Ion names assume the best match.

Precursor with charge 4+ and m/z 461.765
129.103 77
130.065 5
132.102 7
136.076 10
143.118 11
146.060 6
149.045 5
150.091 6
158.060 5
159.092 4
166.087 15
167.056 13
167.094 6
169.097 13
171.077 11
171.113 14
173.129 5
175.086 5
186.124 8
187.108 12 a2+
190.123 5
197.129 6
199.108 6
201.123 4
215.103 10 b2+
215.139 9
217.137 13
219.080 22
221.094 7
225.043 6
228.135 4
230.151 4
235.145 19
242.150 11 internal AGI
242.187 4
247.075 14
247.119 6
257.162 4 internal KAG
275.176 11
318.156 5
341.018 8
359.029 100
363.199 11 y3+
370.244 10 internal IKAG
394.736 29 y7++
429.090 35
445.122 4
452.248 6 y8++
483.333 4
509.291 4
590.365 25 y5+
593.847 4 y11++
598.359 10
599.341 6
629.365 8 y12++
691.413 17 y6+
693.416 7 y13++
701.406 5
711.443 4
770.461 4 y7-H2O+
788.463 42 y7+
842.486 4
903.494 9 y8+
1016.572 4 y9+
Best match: VDMIKAGIIDPTKVSRT 0.99
Formula: C80H142N22O25S
Intensity explained: 28%
Bond coverage: 10 of 16
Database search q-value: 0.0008
Source protein: Chaperonin GroEL (groEL, A0A0K2G9S5)
Location: 485-501
Protein's organism: Nitrospira moscoviensis
Specificity: one end was not made by the enzyme

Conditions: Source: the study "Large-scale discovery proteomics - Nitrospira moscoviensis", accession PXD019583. Origin (species): Nitrospira moscoviensis. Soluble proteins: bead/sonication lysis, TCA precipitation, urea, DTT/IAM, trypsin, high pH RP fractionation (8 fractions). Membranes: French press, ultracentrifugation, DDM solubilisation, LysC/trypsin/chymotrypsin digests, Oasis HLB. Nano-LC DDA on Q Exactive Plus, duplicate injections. Recorded for this sample: strain: M-1; genome: NZ_CP011801.1; material: cells; medium: NOB mineral salts medium with nitrite; setting: membrane bioreactor, steady state; extract: membrane protein fraction (DDM solubilised). The protease used was chymotrypsin.